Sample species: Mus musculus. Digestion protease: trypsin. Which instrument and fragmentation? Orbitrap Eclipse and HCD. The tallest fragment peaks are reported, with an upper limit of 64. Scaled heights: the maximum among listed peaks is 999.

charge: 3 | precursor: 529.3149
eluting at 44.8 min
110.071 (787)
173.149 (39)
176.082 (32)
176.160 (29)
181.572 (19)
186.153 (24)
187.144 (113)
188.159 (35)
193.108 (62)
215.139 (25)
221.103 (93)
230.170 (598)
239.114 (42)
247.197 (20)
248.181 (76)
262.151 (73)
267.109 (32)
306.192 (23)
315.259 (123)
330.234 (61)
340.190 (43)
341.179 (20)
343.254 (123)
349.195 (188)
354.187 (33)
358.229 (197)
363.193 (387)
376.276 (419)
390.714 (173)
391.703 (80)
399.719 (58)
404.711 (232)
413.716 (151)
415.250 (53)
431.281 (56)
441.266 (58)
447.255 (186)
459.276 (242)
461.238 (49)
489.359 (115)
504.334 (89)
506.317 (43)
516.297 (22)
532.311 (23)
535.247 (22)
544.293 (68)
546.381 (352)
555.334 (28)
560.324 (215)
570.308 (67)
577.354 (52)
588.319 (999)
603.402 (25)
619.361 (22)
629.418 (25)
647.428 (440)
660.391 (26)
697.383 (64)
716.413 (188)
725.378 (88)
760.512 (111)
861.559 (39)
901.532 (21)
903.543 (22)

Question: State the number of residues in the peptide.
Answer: Number of residues: 10.

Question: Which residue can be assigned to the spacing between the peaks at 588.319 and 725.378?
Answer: The gap amounts to 137.059; the matching residue is histidine (H) at residue mass 137.059.

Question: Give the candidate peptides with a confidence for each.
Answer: [+229.1629]-QTEHTLTGLK[+229.1629]
Certainty: 99%
Other candidates: -

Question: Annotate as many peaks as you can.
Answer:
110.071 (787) imm. H
173.149 (39) ?
176.082 (32) ?
176.160 (29) ?
181.572 (19) ?
186.153 (24) ?
187.144 (113) internal TL-CO
188.159 (35) ?
193.108 (62) ?
215.139 (25) internal TL
221.103 (93) internal HT-H2O
230.170 (598) tag ion
239.114 (42) internal HT
247.197 (20) ?
248.181 (76) ?
262.151 (73) ?
267.109 (32) internal EH
306.192 (23) ?
315.259 (123) ?
330.234 (61) a1
340.190 (43) ?
341.179 (20) ?
343.254 (123) ?
349.195 (188) ?
354.187 (33) b4-H2O++
358.229 (197) b1
363.193 (387) b4++
376.276 (419) y1
390.714 (173) ?
391.703 (80) ?
399.719 (58) ?
404.711 (232) b5-H2O++
413.716 (151) b5++
415.250 (53) ?
431.281 (56) y6++
441.266 (58) b2-H2O
447.255 (186) ?
459.276 (242) b2
461.238 (49) ?
489.359 (115) y2
504.334 (89) ?
506.317 (43) ?
516.297 (22) ?
532.311 (23) ?
535.247 (22) ?
544.293 (68) ?
546.381 (352) y3
555.334 (28) y8-H2O++
560.324 (215) a3
570.308 (67) b3-H2O
577.354 (52) ?
588.319 (999) b3
603.402 (25) ?
619.361 (22) ?
629.418 (25) y4-H2O
647.428 (440) y4
660.391 (26) ?
697.383 (64) a4
716.413 (188) ?
725.378 (88) b4
760.512 (111) y5
861.559 (39) y6
901.532 (21) ?
903.543 (22) ?

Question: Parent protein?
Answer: Fibronectin type III and SPRY domain-containing protein 1 (Fsd1, Q7TPM6), residues 227 to 236.

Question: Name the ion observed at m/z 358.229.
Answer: The peak at m/z 358.229 is assigned to b1, which represents the first residue (Q), charge 1+.

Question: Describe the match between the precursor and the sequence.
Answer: Theory gives m/z 529.3153; the error is then -0.8 ppm.

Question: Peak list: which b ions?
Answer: b1, b2, b3, b4 and b5.